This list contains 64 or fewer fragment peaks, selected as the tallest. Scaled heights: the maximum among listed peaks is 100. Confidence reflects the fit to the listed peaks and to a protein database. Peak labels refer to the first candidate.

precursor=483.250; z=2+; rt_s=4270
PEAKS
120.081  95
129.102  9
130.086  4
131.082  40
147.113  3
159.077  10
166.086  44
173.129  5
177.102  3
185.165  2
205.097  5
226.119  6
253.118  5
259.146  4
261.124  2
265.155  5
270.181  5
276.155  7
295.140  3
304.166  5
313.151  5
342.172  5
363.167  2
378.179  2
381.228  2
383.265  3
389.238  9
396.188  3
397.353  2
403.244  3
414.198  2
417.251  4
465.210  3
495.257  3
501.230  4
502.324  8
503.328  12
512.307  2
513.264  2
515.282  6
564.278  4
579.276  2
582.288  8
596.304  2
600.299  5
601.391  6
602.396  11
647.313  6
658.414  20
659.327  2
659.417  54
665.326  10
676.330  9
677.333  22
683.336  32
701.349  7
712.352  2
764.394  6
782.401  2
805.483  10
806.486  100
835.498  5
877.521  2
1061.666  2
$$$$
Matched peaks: y1+ +F 166.086, y2+ +V 265.155, b3+ +SPQ 313.151, b5+ +ST 501.230, b6+ +V 600.299, b7+ +T 701.349, b3-H2O+ 295.140, b6-H2O+ 582.288, b7-H2O+ 683.336, b8-H2O+ 782.401, internal PQST 414.198, internal PQSTV 513.264, immonium F 120.081
Best hit: SPQSTVTVF
Probability: 0.95
Other contenders: none close
PTMs: none
Chemical formula: C43H68N10O15
Calculated mass: 964.4866 Da
Matched intensity: 32%
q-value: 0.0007
Further peaks fit a co-eluting peptide: SAFGVIIEK [z=2] - y1+ 147.113, b2+ 159.077, y2+ 276.155, b4+ 363.167, y3+ 389.238, y4+ 502.324, y5+ 601.391, y6+ 658.414, y7+ 805.483

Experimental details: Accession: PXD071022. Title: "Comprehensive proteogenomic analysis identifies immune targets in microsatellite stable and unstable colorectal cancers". Biological source: Homo sapiens. Conditions of this sample: material: primary tumor tissue (colon); clinical group: colorectal adenocarcinoma; extract: HLA class I peptides (W6/32 immunoprecipitation). No protease was used to prepare these peptides. Analysis was carried out on Orbitrap Ascend.